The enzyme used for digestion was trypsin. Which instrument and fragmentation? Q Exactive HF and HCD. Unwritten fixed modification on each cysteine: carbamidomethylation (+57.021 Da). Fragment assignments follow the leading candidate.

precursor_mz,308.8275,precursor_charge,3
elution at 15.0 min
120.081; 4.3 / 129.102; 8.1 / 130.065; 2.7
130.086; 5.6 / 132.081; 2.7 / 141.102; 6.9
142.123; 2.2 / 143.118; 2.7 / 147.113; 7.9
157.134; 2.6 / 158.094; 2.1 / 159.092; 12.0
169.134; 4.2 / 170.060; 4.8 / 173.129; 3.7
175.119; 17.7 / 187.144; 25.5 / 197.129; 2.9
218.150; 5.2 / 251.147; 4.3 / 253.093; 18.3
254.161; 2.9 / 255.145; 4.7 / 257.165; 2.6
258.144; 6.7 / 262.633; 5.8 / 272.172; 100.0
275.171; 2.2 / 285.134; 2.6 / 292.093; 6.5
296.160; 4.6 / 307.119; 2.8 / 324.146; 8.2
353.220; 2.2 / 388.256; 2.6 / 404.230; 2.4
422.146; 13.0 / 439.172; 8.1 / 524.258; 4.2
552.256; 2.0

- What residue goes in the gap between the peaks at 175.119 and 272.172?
  The match is proline (P): gap 97.053, residue mass 97.053.

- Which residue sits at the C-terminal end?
  R = arginine.

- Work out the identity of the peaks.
  175.119	y1
272.172	y2
524.258	y4
262.633	y4(2+)
158.094	y1-NH3
254.161	y2-H2O
255.145	y2-NH3
197.129	b2-H2O
187.144	a2
253.093	internal HD
324.146	internal WH
439.172	internal WHD
552.256	internal LWHD
159.092	imm W

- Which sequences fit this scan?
  TLWHDPR, probability 95%

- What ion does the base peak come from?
  That peak, m/z 272.172, is y2: the last 2 residues (PR), charge 1+.